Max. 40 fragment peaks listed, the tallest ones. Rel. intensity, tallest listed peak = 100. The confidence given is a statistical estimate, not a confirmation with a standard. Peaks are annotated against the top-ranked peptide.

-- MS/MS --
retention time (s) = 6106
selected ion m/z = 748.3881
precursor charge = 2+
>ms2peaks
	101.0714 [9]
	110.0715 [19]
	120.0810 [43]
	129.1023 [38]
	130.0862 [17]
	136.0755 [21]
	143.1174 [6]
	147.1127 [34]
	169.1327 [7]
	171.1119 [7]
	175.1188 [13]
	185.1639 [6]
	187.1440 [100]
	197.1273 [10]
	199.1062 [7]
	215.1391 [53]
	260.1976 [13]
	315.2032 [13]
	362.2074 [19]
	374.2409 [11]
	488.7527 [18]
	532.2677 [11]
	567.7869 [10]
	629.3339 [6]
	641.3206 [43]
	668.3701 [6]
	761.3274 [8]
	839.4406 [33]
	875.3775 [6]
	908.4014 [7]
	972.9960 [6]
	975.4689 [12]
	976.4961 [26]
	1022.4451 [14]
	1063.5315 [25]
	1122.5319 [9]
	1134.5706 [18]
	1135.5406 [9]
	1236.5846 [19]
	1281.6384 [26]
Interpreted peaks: 110.0715 immonium H; 120.0810 immonium F; 129.1023 y1-H2O; 130.0862 y1-NH3; 147.1127 y1; 187.1440 a2; 197.1273 b2-H2O; 215.1391 b2; 260.1976 y2; 362.2074 b3; 374.2409 y3; 488.7527 y8^2; 532.2677 y9^2; 567.7869 y10^2; 641.3206 y11^2; 668.3701 y5; 839.4406 y7; 975.4689 b9; 976.4961 y8; 1063.5315 y9; 1122.5319 b10; 1134.5706 y10; 1236.5846 b11; 1281.6384 y11
Proposed peptide: TIFASHGNFFNIK (confident, 99%)
Modifications: none
Chemical formula: C71H102N18O18
Explained intensity: 81%
Bonds covered: 10 of 12
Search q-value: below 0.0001
Residues whose order the peaks leave open: T1-I2, G7-N8

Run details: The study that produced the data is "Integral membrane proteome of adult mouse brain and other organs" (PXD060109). The biological source of the sample is Mus musculus. Recorded for this sample: genotype: wild type; material: skeletal muscle; extract: integral membrane fraction (carbonate-extracted); time: adult. Protease used: trypsin.